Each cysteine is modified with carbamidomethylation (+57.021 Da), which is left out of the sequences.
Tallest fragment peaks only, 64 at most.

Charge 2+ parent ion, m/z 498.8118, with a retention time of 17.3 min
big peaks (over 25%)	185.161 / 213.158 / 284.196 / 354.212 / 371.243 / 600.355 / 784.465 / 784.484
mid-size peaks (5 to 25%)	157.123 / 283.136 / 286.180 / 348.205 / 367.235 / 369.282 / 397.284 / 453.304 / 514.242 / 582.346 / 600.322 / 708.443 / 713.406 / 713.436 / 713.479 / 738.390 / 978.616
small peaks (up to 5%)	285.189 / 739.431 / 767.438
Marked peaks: [(185.161, "a2"), (213.158, "b2"), (284.196, "b3"), (286.180, "int. ALT"), (348.205, "y7-H2O++"), (354.212, "y3-NH3"), (371.243, "y3"), (397.284, "b4"), (582.346, "y6-H2O"), (600.355, "y6"), (713.436, "y7"), (767.438, "y8-NH3"), (784.465, "y8")]
Peptide call: LVALTGAPVR (90%)
Modified residues: none | Molecular formula: C45H81N13O12 | Calculated mass: 995.6128 Da | Precursor mass error: -3.7 ppm | Share of listed intensity explained: 73% | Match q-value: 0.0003 | Observed mass: 995.609 Da

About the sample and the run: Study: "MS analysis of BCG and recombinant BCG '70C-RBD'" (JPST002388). The sample: organism: Mycobacterium bovis BCG; medium: Sauton medium; extract: SDS-PAGE gel band, in-gel trypsin digest. Digestion was done with trypsin. Instrument = TripleTOF 5600.